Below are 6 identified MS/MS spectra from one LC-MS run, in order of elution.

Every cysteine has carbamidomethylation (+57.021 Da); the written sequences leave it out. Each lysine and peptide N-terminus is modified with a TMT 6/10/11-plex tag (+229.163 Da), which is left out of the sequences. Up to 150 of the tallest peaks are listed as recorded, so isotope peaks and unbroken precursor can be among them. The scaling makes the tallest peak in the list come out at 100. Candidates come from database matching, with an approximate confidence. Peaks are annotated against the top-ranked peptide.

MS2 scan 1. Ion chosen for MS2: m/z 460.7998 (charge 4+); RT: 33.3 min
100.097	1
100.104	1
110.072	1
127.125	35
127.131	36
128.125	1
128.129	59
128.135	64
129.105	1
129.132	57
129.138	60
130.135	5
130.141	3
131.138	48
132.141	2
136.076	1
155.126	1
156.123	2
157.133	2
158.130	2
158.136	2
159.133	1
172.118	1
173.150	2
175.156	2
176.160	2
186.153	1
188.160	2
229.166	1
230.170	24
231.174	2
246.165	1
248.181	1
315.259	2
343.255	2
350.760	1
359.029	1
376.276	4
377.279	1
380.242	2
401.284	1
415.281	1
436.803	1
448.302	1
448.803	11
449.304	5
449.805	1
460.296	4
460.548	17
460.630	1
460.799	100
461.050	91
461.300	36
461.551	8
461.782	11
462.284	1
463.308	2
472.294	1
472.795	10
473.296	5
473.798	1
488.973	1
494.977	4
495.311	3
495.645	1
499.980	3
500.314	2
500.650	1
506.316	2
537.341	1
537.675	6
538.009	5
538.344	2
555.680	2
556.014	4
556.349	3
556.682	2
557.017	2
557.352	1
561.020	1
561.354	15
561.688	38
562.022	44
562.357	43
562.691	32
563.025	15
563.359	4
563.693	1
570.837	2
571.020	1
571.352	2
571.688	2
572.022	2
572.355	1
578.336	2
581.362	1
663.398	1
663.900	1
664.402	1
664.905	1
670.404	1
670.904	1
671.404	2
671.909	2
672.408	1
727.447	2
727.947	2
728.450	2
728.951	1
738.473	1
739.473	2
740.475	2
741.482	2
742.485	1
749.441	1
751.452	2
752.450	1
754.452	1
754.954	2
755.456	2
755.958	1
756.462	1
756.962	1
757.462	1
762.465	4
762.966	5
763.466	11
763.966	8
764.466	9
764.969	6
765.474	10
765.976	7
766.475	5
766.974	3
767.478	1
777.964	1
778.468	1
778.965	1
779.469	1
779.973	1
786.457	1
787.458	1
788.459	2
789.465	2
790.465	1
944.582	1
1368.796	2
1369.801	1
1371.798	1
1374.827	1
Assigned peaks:
* 376.28 = y1 +K
* 448.80 = y3++ +YK
* 506.32 = y4++ +D
* 570.84 = y5++ +E
* 499.98 = y6+++ +K
* 343.26 = b1 +I
* 350.76 = b2++ +K
* 415.28 = b3++ +E
* 944.58 = b4 +D
* 472.80 = b4++
* 488.97 = b6+++ +YK
* 315.26 = a1
* 460.80 = p++++
* 136.08 = imm(Y)
* 230.17 = whole tag
* 127.13 = tag reporter
* 127.13 = tag reporter
* 128.13 = tag reporter
* 128.13 = tag reporter
* 128.14 = tag reporter
* 129.13 = tag reporter
* 129.14 = tag reporter
* 130.14 = tag reporter
* 130.14 = tag reporter
* 131.14 = tag reporter
* 132.14 = tag reporter isotope
* 231.17 = whole tag isotope
* 377.28 = y1 isotope
* 449.30 = y3++ isotope
* 449.81 = y3++ 2nd isotope
* 461.05 = p++++ isotope
* 461.30 = p++++ 2nd isotope
* 461.55 = p++++ 3rd isotope
* 473.30 = b4++ isotope
* 473.80 = b4++ 2nd isotope
* 500.31 = y6+++ isotope
* 500.65 = y6+++ 2nd isotope
Candidate: IKEDYKK (90%)

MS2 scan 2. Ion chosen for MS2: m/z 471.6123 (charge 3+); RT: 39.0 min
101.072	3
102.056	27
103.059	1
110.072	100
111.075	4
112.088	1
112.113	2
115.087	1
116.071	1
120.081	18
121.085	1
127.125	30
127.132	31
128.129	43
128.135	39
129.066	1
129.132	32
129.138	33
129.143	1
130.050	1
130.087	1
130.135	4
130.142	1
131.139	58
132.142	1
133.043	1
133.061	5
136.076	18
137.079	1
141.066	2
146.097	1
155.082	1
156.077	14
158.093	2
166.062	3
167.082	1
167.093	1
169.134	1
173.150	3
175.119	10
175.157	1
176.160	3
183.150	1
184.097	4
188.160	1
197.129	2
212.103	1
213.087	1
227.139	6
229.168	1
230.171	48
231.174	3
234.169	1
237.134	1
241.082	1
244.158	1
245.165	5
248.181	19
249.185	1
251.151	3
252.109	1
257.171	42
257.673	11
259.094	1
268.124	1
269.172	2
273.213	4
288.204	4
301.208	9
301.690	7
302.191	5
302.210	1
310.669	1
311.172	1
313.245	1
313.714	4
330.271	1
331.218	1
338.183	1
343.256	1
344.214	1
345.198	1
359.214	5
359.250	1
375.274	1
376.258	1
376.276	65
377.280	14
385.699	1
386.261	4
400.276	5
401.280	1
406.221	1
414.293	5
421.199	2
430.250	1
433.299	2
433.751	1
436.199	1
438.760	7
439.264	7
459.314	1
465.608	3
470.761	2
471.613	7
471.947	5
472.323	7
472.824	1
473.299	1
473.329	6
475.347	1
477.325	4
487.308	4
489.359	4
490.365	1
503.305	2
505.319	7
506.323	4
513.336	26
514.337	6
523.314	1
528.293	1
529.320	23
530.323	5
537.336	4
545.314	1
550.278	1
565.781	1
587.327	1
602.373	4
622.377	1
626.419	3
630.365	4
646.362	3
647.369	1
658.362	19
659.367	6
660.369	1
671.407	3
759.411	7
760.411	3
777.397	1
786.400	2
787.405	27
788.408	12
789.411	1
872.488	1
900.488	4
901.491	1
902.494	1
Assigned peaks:
* 376.28 = y1 +K
* 513.34 = y2 +H
* 257.17 = y2++
* 626.42 = y3 +I
* 313.71 = y3++
* 301.21 = b1 +A
* 414.29 = b2 +L
* 529.32 = b3 +D
* 658.36 = b4 +E
* 787.41 = b5 +E
* 900.49 = b6 +I
* 359.25 = y1-NH3
* 433.75 = y5-H2O++
* 273.21 = a1
* 630.37 = a4
* 759.41 = a5
* 465.61 = p-H2O+++
* 471.61 = p+++
* 241.08 = internal-EE-H2O
* 251.15 = internal-IH
* 259.09 = internal-EE
* 102.06 = imm(E)
* 110.07 = imm(H)
* 230.17 = whole tag
* 127.13 = tag reporter
* 127.13 = tag reporter
* 128.13 = tag reporter
* 128.14 = tag reporter
* 129.13 = tag reporter
* 129.14 = tag reporter
* 129.14 = tag reporter
* 130.14 = tag reporter
* 130.14 = tag reporter
* 131.14 = tag reporter
* 103.06 = imm(E) isotope
* 111.08 = imm(H) isotope
* 132.14 = tag reporter isotope
* 231.17 = whole tag isotope
* 257.67 = y2++ isotope
* 302.21 = b1 isotope
* 377.28 = y1 isotope
* 471.95 = p+++ isotope
* 514.34 = y2 isotope
* 530.32 = b3 isotope
* 659.37 = b4 isotope
* 660.37 = b4 2nd isotope
* 760.41 = a5 isotope
* 788.41 = b5 isotope
* 789.41 = b5 2nd isotope
* 901.49 = b6 isotope
* 902.49 = b6 2nd isotope
Candidate: ALDEEIHK (99%)

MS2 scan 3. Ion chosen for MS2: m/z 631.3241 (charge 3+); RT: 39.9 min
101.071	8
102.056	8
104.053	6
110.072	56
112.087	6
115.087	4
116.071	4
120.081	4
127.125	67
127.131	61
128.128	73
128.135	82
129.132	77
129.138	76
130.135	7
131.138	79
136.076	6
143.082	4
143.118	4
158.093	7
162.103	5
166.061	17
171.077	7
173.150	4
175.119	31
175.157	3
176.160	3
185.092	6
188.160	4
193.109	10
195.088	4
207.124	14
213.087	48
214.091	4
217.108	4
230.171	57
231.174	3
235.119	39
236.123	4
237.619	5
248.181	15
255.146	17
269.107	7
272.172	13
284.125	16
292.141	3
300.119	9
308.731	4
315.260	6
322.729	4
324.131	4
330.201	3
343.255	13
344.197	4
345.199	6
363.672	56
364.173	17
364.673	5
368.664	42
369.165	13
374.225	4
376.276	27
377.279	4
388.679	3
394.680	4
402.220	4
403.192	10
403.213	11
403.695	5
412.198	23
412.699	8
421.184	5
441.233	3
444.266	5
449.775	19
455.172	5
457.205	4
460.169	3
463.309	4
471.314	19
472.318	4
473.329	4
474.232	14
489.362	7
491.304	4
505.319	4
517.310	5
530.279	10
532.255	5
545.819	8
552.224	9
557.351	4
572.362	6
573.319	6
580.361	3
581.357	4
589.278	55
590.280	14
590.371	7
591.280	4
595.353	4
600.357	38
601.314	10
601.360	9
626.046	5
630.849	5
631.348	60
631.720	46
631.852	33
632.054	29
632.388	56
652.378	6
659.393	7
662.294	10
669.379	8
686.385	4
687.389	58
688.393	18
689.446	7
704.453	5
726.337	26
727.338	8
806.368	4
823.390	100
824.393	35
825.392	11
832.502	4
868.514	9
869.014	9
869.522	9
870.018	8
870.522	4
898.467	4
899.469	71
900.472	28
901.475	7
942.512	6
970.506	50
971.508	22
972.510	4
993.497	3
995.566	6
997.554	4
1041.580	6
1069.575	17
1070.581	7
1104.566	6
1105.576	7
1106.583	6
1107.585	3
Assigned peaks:
* 175.12 = y1 +R
* 272.17 = y2 +P
* 403.21 = y3 +M
* 532.26 = y4 +E
* 589.28 = y5 +G
* 726.34 = y6 +H
* 363.67 = y6++
* 823.39 = y7 +P
* 412.20 = y7++
* 993.50 = y9 +AV
* 343.26 = b1 +L
* 471.31 = b2 +Q
* 600.36 = b3 +E
* 687.39 = b4 +S
* 899.47 = b6 +PD
* 970.51 = b7 +A
* 1069.58 = b8 +V
* 158.09 = y1-NH3
* 255.15 = y2-NH3
* 806.37 = y7-NH3
* 403.19 = y7-H2O++
* 669.38 = b4-H2O
* 315.26 = a1
* 572.36 = a3
* 659.39 = a4
* 942.51 = a7
* 1041.58 = a8
* 185.09 = internal-SP
* 195.09 = internal-HG
* 207.12 = internal-PH-CO
* 213.09 = internal-PD
* 235.12 = internal-PH
* 284.13 = internal-PDA
* 292.14 = internal-PHG
* 300.12 = internal-SPD
* 324.13 = internal-HGE
* 421.18 = internal-PHGE
* 455.17 = internal-HGEM
* 552.22 = internal-PHGEM
* 101.07 = imm(Q)
* 102.06 = imm(E)
* 104.05 = imm(M)
* 110.07 = imm(H)
* 112.09 = imm(R-NH3)
* 230.17 = whole tag
* 127.13 = tag reporter
* 127.13 = tag reporter
* 128.13 = tag reporter
* 128.14 = tag reporter
* 129.13 = tag reporter
* 129.14 = tag reporter
* 130.14 = tag reporter
* 131.14 = tag reporter
* 214.09 = internal-PD isotope
* 231.17 = whole tag isotope
* 236.12 = internal-PH isotope
* 364.17 = y6++ isotope
* 364.67 = y6++ 2nd isotope
* 403.70 = y7-H2O++ isotope
* 412.70 = y7++ isotope
* 472.32 = b2 isotope
* 590.28 = y5 isotope
* 591.28 = y5 2nd isotope
* 601.36 = b3 isotope
* 688.39 = b4 isotope
* 727.34 = y6 isotope
* 824.39 = y7 isotope
* 825.39 = y7 2nd isotope
* 900.47 = b6 isotope
* 901.48 = b6 2nd isotope
* 971.51 = b7 isotope
* 972.51 = b7 2nd isotope
* 1070.58 = b8 isotope
Candidate: LQESPDAVPHGEMPR (99%)

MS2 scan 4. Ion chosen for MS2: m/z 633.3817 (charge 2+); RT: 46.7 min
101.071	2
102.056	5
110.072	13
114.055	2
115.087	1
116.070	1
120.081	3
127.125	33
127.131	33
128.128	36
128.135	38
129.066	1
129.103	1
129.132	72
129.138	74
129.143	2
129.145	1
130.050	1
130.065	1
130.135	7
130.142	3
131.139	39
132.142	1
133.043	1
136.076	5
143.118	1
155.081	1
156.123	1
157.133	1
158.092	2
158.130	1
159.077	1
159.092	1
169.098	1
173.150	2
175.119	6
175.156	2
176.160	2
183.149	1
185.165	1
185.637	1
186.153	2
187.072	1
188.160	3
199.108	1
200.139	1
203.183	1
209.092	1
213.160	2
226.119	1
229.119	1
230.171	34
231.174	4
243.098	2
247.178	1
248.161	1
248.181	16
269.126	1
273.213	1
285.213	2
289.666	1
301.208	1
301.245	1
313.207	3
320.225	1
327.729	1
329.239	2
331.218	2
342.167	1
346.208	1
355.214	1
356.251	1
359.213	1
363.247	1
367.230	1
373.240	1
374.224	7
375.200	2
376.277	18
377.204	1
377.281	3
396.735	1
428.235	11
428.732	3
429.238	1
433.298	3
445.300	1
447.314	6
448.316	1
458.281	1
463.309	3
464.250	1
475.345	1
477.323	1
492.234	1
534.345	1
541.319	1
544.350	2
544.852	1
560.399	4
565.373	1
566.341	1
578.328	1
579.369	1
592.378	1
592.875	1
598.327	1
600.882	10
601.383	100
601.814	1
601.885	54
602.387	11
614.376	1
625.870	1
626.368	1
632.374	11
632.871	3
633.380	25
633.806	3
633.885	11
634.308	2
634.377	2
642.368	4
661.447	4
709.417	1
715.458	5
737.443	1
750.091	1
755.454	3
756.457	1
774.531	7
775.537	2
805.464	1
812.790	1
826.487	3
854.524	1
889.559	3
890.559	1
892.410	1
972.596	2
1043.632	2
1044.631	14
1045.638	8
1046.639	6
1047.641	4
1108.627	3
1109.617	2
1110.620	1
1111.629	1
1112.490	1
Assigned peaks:
* 376.28 = y1 +K
* 447.31 = y2 +A
* 560.40 = y3 +L
* 661.45 = y4 +T
* 774.53 = y5 +L
* 889.56 = y6 +D
* 377.20 = b1 +M(ox)
* 492.23 = b2 +D
* 428.24 = b2-CH4SO
* 541.32 = b3-CH4SO
* 642.37 = b4-CH4SO
* 755.45 = b5-CH4SO
* 826.49 = b6-CH4SO
* 601.38 = p-CH4SO++
* 633.38 = p++
* 230.17 = whole tag
* 127.13 = tag reporter
* 127.13 = tag reporter
* 128.13 = tag reporter
* 128.14 = tag reporter
* 129.13 = tag reporter
* 129.14 = tag reporter
* 129.14 = tag reporter
* 129.15 = tag reporter
* 130.14 = tag reporter
* 130.14 = tag reporter
* 131.14 = tag reporter
* 132.14 = tag reporter isotope
* 231.17 = whole tag isotope
* 377.28 = y1 isotope
* 429.24 = b2-CH4SO isotope
* 448.32 = y2 isotope
* 601.89 = p-CH4SO++ isotope
* 602.39 = p-CH4SO++ 2nd isotope
* 633.89 = p++ isotope
* 756.46 = b5-CH4SO isotope
* 775.54 = y5 isotope
* 890.56 = y6 isotope
Candidate: M(ox)DLTLAK (90%)

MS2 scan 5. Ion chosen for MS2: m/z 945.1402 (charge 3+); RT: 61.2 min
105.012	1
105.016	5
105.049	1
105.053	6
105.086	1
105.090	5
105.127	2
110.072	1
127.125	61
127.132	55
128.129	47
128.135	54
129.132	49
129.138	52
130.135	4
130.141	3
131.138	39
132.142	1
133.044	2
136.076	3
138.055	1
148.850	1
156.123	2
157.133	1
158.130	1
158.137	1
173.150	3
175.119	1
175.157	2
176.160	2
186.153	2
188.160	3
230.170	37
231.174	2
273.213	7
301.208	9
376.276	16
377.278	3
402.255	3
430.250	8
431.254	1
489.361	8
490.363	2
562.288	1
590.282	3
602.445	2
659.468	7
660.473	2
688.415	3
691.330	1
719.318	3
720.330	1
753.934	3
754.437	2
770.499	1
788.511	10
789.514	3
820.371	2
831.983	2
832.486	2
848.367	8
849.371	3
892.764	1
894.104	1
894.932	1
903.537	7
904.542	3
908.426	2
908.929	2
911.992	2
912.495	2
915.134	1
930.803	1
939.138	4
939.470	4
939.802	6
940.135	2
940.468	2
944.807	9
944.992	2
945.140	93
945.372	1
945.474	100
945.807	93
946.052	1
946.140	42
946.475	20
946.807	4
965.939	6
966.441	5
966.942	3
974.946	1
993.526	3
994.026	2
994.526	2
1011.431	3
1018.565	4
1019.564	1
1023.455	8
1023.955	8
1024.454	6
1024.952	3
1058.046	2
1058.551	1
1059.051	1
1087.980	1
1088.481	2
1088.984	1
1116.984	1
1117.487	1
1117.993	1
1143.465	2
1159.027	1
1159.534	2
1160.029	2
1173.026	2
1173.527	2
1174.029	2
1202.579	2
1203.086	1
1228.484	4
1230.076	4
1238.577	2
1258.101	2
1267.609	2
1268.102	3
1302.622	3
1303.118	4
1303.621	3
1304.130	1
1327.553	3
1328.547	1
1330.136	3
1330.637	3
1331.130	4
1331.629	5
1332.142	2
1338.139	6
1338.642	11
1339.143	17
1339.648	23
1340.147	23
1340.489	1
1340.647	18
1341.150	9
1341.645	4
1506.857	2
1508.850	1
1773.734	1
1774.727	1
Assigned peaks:
* 376.28 = y1 +K
* 489.36 = y2 +L
* 602.45 = y3 +L
* 659.47 = y4 +G
* 788.51 = y5 +E
* 903.54 = y6 +D
* 1018.57 = y7 +D
* 688.42 = y8++ +K
* 1506.86 = y9 +M
* 753.93 = y9++
* 831.98 = y11++ +GV
* 911.99 = y12++ +C
* 993.53 = y13++ +Y
* 1058.05 = y14++ +E
* 1202.58 = y16++ +CE
* 301.21 = b1 +A
* 430.25 = b2 +E
* 590.28 = b3 +C
* 719.32 = b4 +E
* 848.37 = b5 +E
* 1011.43 = b6 +Y
* 1228.48 = b8 +CG
* 1327.55 = b9 +V
* 908.43 = b11++ +MK
* 965.94 = b12++ +D
* 1023.46 = b13++ +D
* 1087.98 = b14++ +E
* 1173.03 = b16++ +GL
* 770.50 = y5-H2O
* 1258.10 = y17-H2O++
* 273.21 = a1
* 402.26 = a2
* 562.29 = a3
* 691.33 = a4
* 820.37 = a5
* 939.14 = p-H2O+++
* 945.14 = p+++
* 133.04 = imm(C(cam))
* 136.08 = imm(Y)
* 230.17 = whole tag
* 127.13 = tag reporter
* 127.13 = tag reporter
* 128.13 = tag reporter
* 128.14 = tag reporter
* 129.13 = tag reporter
* 129.14 = tag reporter
* 130.14 = tag reporter
* 130.14 = tag reporter
* 131.14 = tag reporter
* 132.14 = tag reporter isotope
* 231.17 = whole tag isotope
* 377.28 = y1 isotope
* 431.25 = b2 isotope
* 490.36 = y2 isotope
* 660.47 = y4 isotope
* 754.44 = y9++ isotope
* 789.51 = y5 isotope
* 832.49 = y11++ isotope
* 849.37 = b5 isotope
* 904.54 = y6 isotope
* 908.93 = b11++ isotope
* 912.50 = y12++ isotope
* 939.47 = p-H2O+++ isotope
* 939.80 = p-H2O+++ 2nd isotope
* 940.14 = p-H2O+++ 3rd isotope
* 945.47 = p+++ isotope
* 945.81 = p+++ 2nd isotope
* 946.14 = p+++ 3rd isotope
* 966.44 = b12++ isotope
* 966.94 = b12++ 2nd isotope
* 994.03 = y13++ isotope
* 994.53 = y13++ 2nd isotope
* 1019.56 = y7 isotope
* 1023.96 = b13++ isotope
* 1024.45 = b13++ 2nd isotope
* 1024.95 = b13++ 3rd isotope
* 1058.55 = y14++ isotope
* 1059.05 = y14++ 2nd isotope
* 1173.53 = b16++ isotope
* 1174.03 = b16++ 2nd isotope
* 1203.09 = y16++ isotope
* 1328.55 = b9 isotope
Candidate: AECEEYCGVMKDDEGLLK (99%)

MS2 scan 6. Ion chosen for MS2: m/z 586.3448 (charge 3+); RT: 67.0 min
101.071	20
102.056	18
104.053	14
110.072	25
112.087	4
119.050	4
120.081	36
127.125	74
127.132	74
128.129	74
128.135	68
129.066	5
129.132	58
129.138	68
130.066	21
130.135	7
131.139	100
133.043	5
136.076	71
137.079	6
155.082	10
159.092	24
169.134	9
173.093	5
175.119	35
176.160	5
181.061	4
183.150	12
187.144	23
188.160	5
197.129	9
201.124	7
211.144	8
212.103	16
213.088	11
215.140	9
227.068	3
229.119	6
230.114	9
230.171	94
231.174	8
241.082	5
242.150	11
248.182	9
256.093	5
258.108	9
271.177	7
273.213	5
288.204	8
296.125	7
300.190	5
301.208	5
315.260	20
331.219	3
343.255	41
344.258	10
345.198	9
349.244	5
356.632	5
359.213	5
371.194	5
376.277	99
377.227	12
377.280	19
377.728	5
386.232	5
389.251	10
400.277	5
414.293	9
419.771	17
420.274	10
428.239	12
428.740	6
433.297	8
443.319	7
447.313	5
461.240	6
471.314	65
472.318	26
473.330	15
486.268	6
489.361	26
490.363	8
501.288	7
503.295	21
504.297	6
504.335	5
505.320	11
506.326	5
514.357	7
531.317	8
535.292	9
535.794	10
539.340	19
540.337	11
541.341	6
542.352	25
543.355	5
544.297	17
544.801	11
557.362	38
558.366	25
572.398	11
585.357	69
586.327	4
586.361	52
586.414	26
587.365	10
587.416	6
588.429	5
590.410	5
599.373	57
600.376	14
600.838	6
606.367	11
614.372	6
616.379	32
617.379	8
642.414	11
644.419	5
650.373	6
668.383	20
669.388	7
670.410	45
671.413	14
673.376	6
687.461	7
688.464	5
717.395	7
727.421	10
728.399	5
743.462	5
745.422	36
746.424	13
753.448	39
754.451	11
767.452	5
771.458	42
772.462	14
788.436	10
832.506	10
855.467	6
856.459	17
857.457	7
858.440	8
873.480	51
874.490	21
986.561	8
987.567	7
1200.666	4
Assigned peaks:
* 175.12 = y1 +R
* 288.20 = y2 +I
* 389.25 = y3 +T
* 503.30 = y4 +N
* 616.38 = y5 +L
* 745.42 = y6 +E
* 873.48 = y7 +Q
* 986.56 = y8 +I
* 343.26 = b1 +L
* 414.29 = b2 +A
* 471.31 = b3 +G
* 542.35 = b4 +A
* 599.37 = b5 +G
* 670.41 = b6 +A
* 771.46 = b7 +T
* 271.18 = y2-NH3
* 486.27 = y4-NH3
* 728.40 = y6-NH3
* 855.47 = y7-H2O
* 856.46 = y7-NH3
* 428.24 = y7-H2O++
* 535.79 = y9-NH3++
* 753.45 = b7-H2O
* 315.26 = a1
* 443.32 = a3
* 514.36 = a4
* 642.41 = a6
* 743.46 = a7
* 212.10 = internal-GAT-H2O
* 230.11 = internal-GAT
* 371.19 = internal-IQE
* 101.07 = imm(Q)
* 102.06 = imm(E)
* 112.09 = imm(R-NH3)
* 230.17 = whole tag
* 127.13 = tag reporter
* 127.13 = tag reporter
* 128.13 = tag reporter
* 128.14 = tag reporter
* 129.13 = tag reporter
* 129.14 = tag reporter
* 130.14 = tag reporter
* 131.14 = tag reporter
* 231.17 = whole tag isotope
* 344.26 = b1 isotope
* 428.74 = y7-H2O++ isotope
* 472.32 = b3 isotope
* 504.30 = y4 isotope
* 543.36 = b4 isotope
* 600.38 = b5 isotope
* 617.38 = y5 isotope
* 671.41 = b6 isotope
* 746.42 = y6 isotope
* 754.45 = b7-H2O isotope
* 772.46 = b7 isotope
* 857.46 = y7-NH3 isotope
* 874.49 = y7 isotope
* 987.57 = y8 isotope
Candidate: LAGAGATIQELNTIR (99%)

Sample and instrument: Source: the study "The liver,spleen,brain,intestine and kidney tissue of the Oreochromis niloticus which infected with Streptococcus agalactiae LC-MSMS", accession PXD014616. The sample under study is from Oreochromis niloticus niloticus. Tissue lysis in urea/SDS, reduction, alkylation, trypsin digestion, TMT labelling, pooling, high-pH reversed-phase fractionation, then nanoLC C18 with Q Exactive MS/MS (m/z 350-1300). The sample: fraction: 5. Enzyme used for proteolysis: trypsin. How were the spectra acquired? On Q Exactive, using HCD.